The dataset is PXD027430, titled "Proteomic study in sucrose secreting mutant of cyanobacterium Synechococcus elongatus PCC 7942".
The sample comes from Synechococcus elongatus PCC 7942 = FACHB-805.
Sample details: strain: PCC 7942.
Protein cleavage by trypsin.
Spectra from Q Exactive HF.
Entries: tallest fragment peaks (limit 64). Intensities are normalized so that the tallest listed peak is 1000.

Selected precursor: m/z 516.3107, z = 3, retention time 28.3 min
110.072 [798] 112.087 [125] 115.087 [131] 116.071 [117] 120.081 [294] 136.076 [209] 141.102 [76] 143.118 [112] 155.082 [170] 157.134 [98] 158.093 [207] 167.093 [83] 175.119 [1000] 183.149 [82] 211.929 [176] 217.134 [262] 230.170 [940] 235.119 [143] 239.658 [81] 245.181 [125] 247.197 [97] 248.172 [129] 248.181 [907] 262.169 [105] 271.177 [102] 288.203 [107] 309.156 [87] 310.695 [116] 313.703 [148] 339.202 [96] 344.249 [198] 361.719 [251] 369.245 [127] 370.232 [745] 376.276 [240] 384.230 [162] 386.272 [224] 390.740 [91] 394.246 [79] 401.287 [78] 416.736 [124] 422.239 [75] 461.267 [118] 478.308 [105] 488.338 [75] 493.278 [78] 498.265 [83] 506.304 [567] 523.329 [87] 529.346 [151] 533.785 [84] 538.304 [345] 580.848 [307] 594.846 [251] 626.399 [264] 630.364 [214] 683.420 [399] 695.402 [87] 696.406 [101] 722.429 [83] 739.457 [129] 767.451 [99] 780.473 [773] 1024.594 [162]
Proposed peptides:
- [+229.1629]-RHPFPGPGLAIR - confident
Modifications: a TMT 6/10/11-plex tag on the N-terminus | Calculated monoisotopic mass: 1545.9095 Da | Intensity explained: 61% | Bonds covered: 11 of 11 | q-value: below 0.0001
Assignments:
  110.07 imm(H)
  112.09 imm(R-NH3)
  120.08 imm(F)
  155.08 int(PG)
  158.09 y1-NH3+
  175.12 y1+
  230.17 cleaved tag
  235.12 int(HP)
  262.17 b2++
  271.18 y2-NH3+
  288.20 y2+
  309.16 int(PGPG)
  310.70 b3++
  313.70 y6++
  339.20 int(PGLA)
  384.23 b4++
  386.27 b1+
  390.74 y8++
  422.24 int(PGPGL)
  461.27 b6++
  493.28 int(PGPGLA)
  506.30 b2-NH3+
  523.33 b2+
  529.35 y5+
  538.30 b8++
  594.85 b9++
  626.40 y6+
  630.36 b10++
  683.42 y7+
  739.46 a4+
  767.45 b4+
  780.47 y8+
  1024.59 y10+